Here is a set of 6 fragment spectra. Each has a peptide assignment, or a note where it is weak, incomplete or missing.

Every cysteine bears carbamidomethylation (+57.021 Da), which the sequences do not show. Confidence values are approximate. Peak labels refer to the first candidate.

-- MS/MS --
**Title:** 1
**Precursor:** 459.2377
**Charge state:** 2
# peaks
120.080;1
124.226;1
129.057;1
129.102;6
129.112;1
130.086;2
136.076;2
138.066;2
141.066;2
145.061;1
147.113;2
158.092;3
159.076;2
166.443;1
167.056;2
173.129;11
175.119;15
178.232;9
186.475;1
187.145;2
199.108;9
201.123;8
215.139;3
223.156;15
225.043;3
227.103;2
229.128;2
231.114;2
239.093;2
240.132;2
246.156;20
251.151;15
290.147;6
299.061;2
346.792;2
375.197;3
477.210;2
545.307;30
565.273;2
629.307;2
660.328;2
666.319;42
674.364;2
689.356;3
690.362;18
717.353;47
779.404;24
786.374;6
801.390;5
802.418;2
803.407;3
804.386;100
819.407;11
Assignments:
  175.119 y1 +R
  246.156 y2 +A
  375.197 y3 +E
  545.307 y5 +GL
  660.328 y6 +D
  717.353 y7 +G
  804.386 y8 +S
  201.123 b2 +IS
  158.092 y1-NH3
  229.128 y2-NH3
  786.374 y8-H2O
  240.132 b3-H2O
  173.129 a2
  145.061 int SG
  129.112 imm. R
Likeliest peptide: ISGDGLEAR (confidence 0.98)
Calculated monoisotopic mass: 916.4614 Da

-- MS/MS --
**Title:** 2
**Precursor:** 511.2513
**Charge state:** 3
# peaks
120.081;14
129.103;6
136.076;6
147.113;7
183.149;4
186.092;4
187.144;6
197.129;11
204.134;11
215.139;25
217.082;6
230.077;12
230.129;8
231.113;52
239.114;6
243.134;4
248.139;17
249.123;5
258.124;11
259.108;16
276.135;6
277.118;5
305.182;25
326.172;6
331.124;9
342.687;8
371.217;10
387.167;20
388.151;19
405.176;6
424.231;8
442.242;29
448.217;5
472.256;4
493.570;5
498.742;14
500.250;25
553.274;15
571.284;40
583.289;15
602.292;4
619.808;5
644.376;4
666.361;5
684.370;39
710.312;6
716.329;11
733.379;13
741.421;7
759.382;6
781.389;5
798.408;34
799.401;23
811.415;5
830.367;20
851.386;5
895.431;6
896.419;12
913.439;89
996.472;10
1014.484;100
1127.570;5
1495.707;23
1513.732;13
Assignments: none made
Likeliest peptide: unassigned

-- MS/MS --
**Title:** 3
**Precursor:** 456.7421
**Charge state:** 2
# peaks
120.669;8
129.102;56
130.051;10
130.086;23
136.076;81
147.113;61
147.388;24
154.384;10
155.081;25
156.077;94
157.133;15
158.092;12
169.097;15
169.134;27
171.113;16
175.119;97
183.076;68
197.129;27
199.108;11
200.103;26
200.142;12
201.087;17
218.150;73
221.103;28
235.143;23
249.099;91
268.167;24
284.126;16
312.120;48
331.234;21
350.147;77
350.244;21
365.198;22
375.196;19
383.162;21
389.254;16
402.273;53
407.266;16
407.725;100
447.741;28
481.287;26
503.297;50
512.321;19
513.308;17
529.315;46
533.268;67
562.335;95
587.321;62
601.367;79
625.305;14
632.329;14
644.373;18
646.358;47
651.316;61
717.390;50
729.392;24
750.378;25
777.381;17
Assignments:
  147.113 y1 +K
  218.150 y2 +A
  331.234 y3 +L
  402.273 y4 +A
  601.367 y6 +AQ
  183.076 b2 +(-17.03)-QA
  312.120 b3 +E
  129.102 y1-H2O
  130.086 y1-NH3
  200.142 y2-H2O
  513.308 y5-NH3
  155.081 a2
  284.126 a3
  447.741 precursor-H2O^2+
Likeliest peptide: (-17.03)-QAEAQALAK (confidence 0.98)
Calculated monoisotopic mass: 911.4712 Da

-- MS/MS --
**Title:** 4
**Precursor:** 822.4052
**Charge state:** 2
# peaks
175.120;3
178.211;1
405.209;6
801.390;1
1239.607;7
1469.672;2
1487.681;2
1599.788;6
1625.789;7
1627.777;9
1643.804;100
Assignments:
  175.120 y1 +R
  1239.607 y10
  1487.681 y12 +TF
  1469.672 b12
  1643.804 precursor
Likeliest peptide: RTFEVDKSDDLYR (confidence 0.60); none of these (confidence 0.40)

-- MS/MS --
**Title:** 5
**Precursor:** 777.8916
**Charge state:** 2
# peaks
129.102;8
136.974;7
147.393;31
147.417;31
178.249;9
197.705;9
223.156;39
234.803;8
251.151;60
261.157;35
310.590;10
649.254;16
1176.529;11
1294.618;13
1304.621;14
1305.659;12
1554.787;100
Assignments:
  261.157 y2 +NK
  1176.529 y11
  1304.621 y12 +K
  251.151 b2 +HL
  1294.618 b12
  129.102 y1-H2O
  223.156 a2
Likeliest peptide: HLKDDLEADSAVNK (confidence 0.60); none of these (confidence 0.40)

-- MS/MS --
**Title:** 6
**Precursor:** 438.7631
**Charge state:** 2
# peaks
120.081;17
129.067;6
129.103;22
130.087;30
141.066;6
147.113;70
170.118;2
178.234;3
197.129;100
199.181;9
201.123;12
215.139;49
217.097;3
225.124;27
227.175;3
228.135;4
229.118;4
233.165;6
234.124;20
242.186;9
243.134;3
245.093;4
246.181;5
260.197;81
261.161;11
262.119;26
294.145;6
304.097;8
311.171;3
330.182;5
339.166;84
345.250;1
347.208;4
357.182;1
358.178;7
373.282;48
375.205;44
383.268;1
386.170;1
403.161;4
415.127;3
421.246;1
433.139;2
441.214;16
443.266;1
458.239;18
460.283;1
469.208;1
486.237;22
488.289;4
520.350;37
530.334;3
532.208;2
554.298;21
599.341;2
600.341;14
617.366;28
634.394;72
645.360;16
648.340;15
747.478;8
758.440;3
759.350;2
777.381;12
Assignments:
  147.113 y1 +K
  260.197 y2 +L
  373.282 y3 +L
  520.350 y4 +F
  634.394 y5 +N
  747.478 y6 +L
  243.134 b2 +EL
  357.182 b3 +N
  129.103 y1-H2O
  130.087 y1-NH3
  242.186 y2-H2O
  617.366 y5-NH3
  225.124 b2-H2O
  339.166 b3-H2O
  486.237 b4-H2O
  215.139 a2
  199.181 int LL-CO
  227.175 int LL
  228.135 int LN
  233.165 int FL-CO
  234.124 int NF-CO
  261.161 int FL
  262.119 int NF
  375.205 int LNF
  488.289 int LNFL
  120.081 imm. F
Likeliest peptide: ELNFLLK (confidence 0.95)
Calculated monoisotopic mass: 875.5117 Da

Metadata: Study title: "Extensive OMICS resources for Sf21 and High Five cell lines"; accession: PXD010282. Species in the dataset: Spodoptera frugiperda and Trichoplusia ni. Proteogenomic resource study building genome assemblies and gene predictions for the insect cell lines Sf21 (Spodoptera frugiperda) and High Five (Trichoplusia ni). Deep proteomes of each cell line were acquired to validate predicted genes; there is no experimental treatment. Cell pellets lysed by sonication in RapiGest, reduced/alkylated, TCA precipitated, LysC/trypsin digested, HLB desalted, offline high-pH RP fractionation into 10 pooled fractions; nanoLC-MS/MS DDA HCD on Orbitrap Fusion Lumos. The protein sample was treated with trypsin for digestion. Fragments with a clear isotope pattern were recalculated as singly charged ions.